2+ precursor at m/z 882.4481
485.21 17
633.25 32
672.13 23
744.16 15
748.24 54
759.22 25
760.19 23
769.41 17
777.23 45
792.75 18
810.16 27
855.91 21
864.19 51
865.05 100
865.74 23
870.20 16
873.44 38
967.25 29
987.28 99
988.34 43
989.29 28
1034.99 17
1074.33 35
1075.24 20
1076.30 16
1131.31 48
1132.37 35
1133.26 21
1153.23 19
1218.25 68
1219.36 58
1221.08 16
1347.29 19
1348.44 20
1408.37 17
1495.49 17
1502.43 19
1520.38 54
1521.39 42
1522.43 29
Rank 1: GVFLESGSPEEFGALPK (very strong)
PTMs: none; Chemical formula: C81H122N18O26; Calculated mass: 1762.8778 Da; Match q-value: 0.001; Species: Ceratopteris richardii; Observed mass: 1762.882 Da
Assignments:
485.21 y5
987.28 y9
1074.33 y10
1131.31 y11
1218.25 y12
1347.29 y13
633.25 b6
777.23 b8
1520.38 b15
744.16 y7-NH3
672.13 b7-H2O
759.22 b8-H2O
1502.43 b15-H2O
873.44 precursor-H2O(2+)
988.34 y9+i
1075.24 y10+i
1219.36 y12+i
1348.44 y13+i
1521.39 b15+i

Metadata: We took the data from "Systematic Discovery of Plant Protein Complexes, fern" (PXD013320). Organism of origin: Ceratopteris richardii. The proteins had been digested by trypsin. Data acquired on Orbitrap Fusion. The fragment scans are low resolution (about ±0.5 m/z).